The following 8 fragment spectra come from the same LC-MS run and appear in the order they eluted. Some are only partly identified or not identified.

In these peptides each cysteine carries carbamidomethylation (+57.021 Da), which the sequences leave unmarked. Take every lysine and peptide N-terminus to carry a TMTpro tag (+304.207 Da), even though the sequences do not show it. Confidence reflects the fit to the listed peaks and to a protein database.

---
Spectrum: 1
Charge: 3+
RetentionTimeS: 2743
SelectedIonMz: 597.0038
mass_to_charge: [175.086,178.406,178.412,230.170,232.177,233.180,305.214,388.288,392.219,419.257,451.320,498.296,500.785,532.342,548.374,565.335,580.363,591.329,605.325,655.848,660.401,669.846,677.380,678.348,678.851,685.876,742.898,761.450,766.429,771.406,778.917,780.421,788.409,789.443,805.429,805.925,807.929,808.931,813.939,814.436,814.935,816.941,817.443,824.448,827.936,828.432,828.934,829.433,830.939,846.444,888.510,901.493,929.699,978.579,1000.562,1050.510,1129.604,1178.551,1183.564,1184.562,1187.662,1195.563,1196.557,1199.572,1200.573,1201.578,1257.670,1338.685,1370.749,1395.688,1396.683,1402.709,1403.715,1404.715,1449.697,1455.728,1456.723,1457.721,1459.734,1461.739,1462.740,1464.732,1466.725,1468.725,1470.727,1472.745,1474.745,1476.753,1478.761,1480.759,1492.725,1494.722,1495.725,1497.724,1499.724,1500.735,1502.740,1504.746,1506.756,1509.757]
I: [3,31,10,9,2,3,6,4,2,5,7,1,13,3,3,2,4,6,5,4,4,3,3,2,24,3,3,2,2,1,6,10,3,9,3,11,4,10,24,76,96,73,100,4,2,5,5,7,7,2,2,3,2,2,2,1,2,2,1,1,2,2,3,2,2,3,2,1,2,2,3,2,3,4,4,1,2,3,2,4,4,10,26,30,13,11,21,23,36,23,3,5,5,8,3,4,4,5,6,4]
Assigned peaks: 451.320 y1, 580.363 y2, 788.409 y4, 901.493 y5, 1000.562 y6, 500.785 y6^2+, 1129.604 y7, 1257.670 y8, 1370.749 y9, 685.876 y9^2+, 419.257 b1, 532.342 b2, 660.401 b3, 789.443 b4, 888.510 b5, 1338.685 b9, 761.450 a4, 591.329 parent-NH3^3+, 305.214 tag ion
Assignment: NLQEVLGEEK + a sodium ion in place of a proton (+21.982 Da) (site open), probability 40%

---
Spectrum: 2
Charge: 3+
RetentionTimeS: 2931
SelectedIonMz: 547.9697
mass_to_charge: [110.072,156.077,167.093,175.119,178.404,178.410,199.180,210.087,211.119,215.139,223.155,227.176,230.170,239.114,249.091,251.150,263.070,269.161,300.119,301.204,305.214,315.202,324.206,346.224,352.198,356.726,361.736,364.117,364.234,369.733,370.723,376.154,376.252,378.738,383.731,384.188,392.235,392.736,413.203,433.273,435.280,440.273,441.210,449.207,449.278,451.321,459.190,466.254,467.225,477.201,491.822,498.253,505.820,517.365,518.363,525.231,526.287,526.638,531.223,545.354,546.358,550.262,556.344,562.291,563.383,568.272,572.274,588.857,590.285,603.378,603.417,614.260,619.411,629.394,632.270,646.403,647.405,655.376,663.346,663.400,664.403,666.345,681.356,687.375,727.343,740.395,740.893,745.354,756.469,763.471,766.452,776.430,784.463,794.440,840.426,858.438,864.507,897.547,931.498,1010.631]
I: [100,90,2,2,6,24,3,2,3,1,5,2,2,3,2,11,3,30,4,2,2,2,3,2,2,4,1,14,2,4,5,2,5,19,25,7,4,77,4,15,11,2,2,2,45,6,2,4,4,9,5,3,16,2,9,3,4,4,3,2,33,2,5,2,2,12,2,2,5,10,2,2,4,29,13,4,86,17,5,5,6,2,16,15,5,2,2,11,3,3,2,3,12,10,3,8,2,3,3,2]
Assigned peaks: 156.077 y1, 269.161 y2, 384.188 y3, 531.223 y4, 632.270 y5, 745.354 y6, 858.438 y7, 498.253 y8^2+, 376.252 b1, 433.273 b2, 546.358 b3, 647.405 b4, 784.463 b5, 392.736 b5^2+, 897.547 b6, 449.278 b6^2+, 1010.631 b7, 505.820 b7^2+, 556.344 b8^2+, 687.375 b10^2+, 251.150 y2-H2O, 467.225 y4-CH4SO, 568.272 y5-CH4SO, 614.260 y5-H2O, 681.356 y6-CH4SO, 727.343 y6-H2O, 794.440 y7-CH4SO, 840.426 y7-H2O, 931.498 y8-CH4SO, 466.254 y8-CH4SO^2+, 629.394 b4-H2O, 766.452 b5-H2O, 383.731 b5-H2O^2+, 440.273 b6-H2O^2+, 518.363 a3, 619.411 a4, 756.469 a5, 526.638 parent-CH4SO^3+, 199.180 internal-II-CO, 211.119 internal-TH-CO, 215.139 internal-LT, 227.176 internal-II, 239.114 internal-TH, 249.091 internal-TM[+15.9949], 263.070 internal-M[+15.9949]D, 352.198 internal-LTH, 364.117 internal-TM[+15.9949]D, 364.234 internal-HII, 376.154 internal-M[+15.9949]DL, 477.201 internal-ITM[+15.9949]D, 110.072 imm. H, 305.214 tag ion
Assignment: AGLTHIITM[+15.9949]DLH, probability 50%; or AGLTHLITM[+15.9949]DLH, probability 50%

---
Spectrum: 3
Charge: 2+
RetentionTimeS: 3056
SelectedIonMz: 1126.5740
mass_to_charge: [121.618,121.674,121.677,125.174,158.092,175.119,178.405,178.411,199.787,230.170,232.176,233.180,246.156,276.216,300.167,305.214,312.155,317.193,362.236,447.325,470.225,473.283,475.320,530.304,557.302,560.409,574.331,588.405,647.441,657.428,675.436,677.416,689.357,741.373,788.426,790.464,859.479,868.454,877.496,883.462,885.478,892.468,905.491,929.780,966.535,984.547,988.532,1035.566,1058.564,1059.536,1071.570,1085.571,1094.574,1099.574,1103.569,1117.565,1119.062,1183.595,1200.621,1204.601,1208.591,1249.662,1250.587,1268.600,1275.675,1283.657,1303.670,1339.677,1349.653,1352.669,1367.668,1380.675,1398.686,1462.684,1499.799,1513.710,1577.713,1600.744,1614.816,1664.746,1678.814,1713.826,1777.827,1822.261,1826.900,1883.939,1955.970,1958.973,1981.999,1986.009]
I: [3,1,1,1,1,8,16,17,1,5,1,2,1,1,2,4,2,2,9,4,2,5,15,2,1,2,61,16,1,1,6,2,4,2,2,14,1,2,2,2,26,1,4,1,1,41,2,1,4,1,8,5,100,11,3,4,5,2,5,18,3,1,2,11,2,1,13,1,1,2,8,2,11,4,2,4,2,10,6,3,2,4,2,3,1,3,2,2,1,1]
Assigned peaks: 175.119 y1, 246.156 y2, 317.193 y3, 473.283 y5, 574.331 y6, 689.357 y7, 788.426 y8, 885.478 y9, 984.547 y10, 1099.574 y11, 1200.621 y12, 1462.684 y14, 1577.713 y15, 1664.746 y16, 1777.827 y17, 362.236 b1, 475.320 b2, 588.405 b3, 675.436 b4, 790.464 b5, 905.491 b6, 1268.600 b9, 1367.668 b10, 1678.814 b13, 158.092 y1-NH3, 300.167 y3-NH3, 557.302 y6-NH3, 868.454 y9-NH3, 966.535 y10-H2O, 1183.595 y12-NH3, 1283.657 y13-CH4SO, 1398.686 y14-CH4SO, 1513.710 y15-CH4SO, 1600.744 y16-CH4SO, 1713.826 y17-CH4SO, 657.428 b4-H2O, 988.532 b7-CH4SO, 1204.601 b9-CH4SO, 1250.587 b9-H2O, 1303.670 b10-CH4SO, 1349.653 b10-H2O, 1499.799 b12-CH4SO, 1614.816 b13-CH4SO, 447.325 a2, 560.409 a3, 647.441 a4, 877.496 a6, 1339.677 a10, 1094.574 parent-CH4SO^2+, 1117.565 parent-H2O^2+, 312.155 internal-DVP, 470.225 internal-PVDTG, 305.214 tag ion
Assignment: GLLSDS[+27.9949]M[+15.9949]TDVPVDTGVAAR, probability 85%
Organism: Homo sapiens

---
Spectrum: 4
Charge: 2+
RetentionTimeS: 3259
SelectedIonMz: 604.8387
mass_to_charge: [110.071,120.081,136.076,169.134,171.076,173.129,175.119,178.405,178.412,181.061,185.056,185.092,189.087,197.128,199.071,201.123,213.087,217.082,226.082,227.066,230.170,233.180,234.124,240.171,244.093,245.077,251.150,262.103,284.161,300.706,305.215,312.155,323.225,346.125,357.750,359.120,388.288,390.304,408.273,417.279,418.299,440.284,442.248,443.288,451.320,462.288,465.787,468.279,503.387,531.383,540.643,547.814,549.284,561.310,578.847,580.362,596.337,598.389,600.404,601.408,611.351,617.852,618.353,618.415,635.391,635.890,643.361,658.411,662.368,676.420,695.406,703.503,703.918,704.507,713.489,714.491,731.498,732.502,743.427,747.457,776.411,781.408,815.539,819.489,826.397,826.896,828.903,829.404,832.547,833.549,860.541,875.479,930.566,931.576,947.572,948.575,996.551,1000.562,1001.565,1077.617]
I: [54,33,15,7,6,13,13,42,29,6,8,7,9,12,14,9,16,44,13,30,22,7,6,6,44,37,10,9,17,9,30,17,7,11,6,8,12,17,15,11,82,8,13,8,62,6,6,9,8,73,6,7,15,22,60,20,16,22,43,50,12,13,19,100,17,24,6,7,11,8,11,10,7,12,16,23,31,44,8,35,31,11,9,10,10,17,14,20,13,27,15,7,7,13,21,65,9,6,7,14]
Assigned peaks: 262.103 y2, 418.299 b1, 531.383 b2, 618.415 b3, 731.498 b4, 832.547 b5, 947.572 b6, 244.093 y2-H2O, 245.077 y2-NH3, 359.120 y3-H2O, 600.404 b3-H2O, 713.489 b4-H2O, 390.304 a1, 503.387 a2, 703.503 a4, 346.125 internal-TDE, 305.215 tag ion
Assignment: LISLTDEN, probability 98%
Organism: Homo sapiens

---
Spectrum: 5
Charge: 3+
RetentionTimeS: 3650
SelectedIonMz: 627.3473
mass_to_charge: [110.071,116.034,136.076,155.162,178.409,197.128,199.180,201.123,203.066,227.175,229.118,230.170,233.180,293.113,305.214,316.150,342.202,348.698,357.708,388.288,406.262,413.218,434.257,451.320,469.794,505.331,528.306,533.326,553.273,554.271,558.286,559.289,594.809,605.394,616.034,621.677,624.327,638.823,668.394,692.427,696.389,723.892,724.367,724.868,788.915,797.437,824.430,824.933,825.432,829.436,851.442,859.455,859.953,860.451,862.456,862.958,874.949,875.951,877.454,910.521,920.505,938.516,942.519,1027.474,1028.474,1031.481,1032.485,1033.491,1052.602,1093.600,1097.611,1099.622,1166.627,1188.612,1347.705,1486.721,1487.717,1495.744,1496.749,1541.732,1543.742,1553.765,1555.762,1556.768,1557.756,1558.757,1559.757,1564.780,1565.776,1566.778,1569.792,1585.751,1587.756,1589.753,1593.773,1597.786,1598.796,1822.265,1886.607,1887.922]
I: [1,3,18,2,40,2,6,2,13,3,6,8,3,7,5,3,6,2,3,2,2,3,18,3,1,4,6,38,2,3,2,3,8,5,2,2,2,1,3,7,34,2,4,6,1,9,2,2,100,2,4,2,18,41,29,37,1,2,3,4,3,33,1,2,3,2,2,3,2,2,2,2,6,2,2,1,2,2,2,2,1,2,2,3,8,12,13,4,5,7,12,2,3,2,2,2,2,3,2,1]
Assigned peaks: 451.320 y1, 605.394 y3, 692.427 y4, 829.436 y5, 942.519 y6, 528.306 y7^2+, 1347.705 y9, 723.892 y10^2+, 434.257 b1, 533.326 b2, 696.389 b3, 825.432 b4, 938.516 b5, 1188.612 b7, 1166.627 y8-H2O, 920.505 b5-H2O, 406.262 a1, 505.331 a2, 668.394 a3, 797.437 a4, 910.521 a5, 621.677 parent-NH3^3+, 199.180 internal-LL-CO, 227.175 internal-LL, 293.113 internal-YE, 136.076 imm. Y, 305.214 tag ion
Assignment: EVYELLDSPGK + a sodium ion in place of a proton (+21.982 Da) (site open), probability 90%
Organism: Homo sapiens

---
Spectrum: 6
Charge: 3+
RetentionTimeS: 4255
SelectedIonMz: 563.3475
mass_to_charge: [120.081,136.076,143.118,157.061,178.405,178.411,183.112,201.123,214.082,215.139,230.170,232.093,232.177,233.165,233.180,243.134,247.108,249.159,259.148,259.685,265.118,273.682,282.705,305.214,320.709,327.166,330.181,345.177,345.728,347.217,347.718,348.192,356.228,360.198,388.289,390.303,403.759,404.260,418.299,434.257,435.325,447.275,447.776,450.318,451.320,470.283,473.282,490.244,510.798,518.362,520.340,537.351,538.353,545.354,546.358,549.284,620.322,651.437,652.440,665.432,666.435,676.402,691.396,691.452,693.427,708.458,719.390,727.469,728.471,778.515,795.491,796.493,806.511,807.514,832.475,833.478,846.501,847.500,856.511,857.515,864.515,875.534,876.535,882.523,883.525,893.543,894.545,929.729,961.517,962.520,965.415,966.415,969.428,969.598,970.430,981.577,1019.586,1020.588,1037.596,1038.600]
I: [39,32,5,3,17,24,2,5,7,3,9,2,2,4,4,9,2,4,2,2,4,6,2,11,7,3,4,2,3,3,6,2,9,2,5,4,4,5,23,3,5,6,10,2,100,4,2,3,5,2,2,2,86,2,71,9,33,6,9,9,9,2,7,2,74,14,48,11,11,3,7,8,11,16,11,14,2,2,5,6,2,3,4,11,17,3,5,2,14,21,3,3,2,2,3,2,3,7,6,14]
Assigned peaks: 451.320 y1, 538.353 y2, 651.437 y3, 708.458 y4, 795.491 y5, 882.523 y6, 418.299 b1, 546.358 b2, 693.427 b3, 806.511 b4, 893.543 b5, 1037.596 b7, 520.340 y2-H2O, 345.728 y4-H2O^2+, 864.515 y6-H2O, 676.402 b3-NH3, 875.534 b5-H2O, 1019.586 b7-H2O, 390.303 a1, 518.362 a2, 665.432 a3, 778.515 a4, 183.112 internal-IS-H2O, 201.123 internal-IS, 214.082 internal-SSG-H2O, 232.093 internal-SSG, 330.181 internal-FIS-H2O, 345.177 internal-ISSG, 348.192 internal-FIS, 120.081 imm. F, 305.214 tag ion
Assignment: LQFISSGLSK, probability 99%
Organism: Homo sapiens

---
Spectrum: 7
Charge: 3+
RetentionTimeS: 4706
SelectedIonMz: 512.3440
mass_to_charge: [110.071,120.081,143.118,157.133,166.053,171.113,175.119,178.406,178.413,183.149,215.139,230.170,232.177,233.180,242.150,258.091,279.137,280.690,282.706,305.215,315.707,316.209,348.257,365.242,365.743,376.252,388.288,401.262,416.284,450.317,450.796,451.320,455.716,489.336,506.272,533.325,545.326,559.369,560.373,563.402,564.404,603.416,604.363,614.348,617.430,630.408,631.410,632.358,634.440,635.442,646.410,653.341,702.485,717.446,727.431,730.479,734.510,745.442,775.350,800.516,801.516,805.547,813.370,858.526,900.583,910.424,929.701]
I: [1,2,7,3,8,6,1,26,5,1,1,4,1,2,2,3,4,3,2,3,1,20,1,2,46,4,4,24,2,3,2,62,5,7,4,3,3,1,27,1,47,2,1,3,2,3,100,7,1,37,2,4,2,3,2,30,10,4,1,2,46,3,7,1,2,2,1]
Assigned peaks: 451.320 y1, 564.404 y2, 282.706 y2^2+, 635.442 y3, 734.510 y4, 805.547 y5, 376.252 b1, 489.336 b2, 560.373 b3, 631.410 b4, 730.479 b5, 801.516 b6, 900.583 b7, 617.430 y3-H2O, 348.257 a1, 603.416 a4, 702.485 a5, 143.118 internal-AV-CO, 171.113 internal-AV, 242.150 internal-AAV, 305.215 tag ion
Assignment: AIAAVAVALK, probability 99%
Organism: Homo sapiens

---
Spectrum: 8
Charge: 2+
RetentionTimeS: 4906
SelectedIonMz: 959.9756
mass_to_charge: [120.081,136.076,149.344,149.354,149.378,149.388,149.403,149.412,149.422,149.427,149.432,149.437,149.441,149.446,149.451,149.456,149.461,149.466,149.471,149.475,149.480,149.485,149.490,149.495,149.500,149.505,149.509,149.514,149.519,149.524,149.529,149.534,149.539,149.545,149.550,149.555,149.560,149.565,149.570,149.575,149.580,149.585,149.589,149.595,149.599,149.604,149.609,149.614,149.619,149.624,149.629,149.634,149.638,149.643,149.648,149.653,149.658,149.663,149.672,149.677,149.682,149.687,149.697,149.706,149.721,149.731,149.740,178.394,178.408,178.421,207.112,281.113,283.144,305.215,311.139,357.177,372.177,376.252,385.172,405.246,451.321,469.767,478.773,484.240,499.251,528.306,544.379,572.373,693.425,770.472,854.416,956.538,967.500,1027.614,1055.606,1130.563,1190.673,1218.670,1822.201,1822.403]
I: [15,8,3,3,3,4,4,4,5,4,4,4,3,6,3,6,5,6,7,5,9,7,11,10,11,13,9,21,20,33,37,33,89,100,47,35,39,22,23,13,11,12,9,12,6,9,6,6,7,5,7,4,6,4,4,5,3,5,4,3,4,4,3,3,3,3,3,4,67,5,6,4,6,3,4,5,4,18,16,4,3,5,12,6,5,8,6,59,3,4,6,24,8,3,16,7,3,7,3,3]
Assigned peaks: 281.113 y2, 376.252 b1, 572.373 b3, 770.472 b5, 956.538 b7, 1055.606 b8, 1218.670 b9, 544.379 a3, 1027.614 a8, 1190.673 a9, 120.081 imm. F, 136.076 imm. Y, 305.215 tag ion
Assignment: APVPTGEVYFADSFD, probability 70%

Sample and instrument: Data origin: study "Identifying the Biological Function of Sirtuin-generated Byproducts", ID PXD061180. This sample is of Homo sapiens origin. Digestion of the proteins employed trypsin. The spectra come from Orbitrap Fusion Lumos, and fragmentation was by HCD.